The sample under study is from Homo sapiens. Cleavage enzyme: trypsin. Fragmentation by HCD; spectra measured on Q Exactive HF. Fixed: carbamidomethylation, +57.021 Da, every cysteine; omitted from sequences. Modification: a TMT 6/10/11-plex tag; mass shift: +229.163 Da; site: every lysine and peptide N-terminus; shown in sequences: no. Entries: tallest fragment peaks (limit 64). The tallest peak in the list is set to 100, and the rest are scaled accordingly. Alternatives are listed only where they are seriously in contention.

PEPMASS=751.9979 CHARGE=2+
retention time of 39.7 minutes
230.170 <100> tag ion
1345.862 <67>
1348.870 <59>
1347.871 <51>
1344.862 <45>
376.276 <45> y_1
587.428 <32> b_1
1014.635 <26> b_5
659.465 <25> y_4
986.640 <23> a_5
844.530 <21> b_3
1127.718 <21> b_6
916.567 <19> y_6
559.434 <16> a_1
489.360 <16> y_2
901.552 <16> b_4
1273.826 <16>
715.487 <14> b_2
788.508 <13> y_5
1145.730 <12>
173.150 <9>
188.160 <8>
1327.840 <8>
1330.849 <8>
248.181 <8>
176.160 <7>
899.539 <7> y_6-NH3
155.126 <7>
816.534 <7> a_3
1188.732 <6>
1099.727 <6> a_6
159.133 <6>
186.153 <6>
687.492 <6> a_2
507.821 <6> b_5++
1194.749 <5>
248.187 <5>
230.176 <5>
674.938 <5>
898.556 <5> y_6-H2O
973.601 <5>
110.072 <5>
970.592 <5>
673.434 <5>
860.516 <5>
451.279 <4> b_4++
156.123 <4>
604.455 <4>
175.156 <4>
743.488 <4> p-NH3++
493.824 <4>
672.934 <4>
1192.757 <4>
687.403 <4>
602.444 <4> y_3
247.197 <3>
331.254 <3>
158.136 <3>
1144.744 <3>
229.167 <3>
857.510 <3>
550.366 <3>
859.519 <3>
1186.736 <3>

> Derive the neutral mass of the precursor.
1501.981 Da, where the mass equals 2 times (m/z − 1.00728).

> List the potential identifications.
KQEGLLK
Chance of being right: 0.99

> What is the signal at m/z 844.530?
The peak at m/z 844.530 is b_3: the first 3 residues (KQE), charge 1+.

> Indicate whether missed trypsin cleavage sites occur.
1, namely after K1.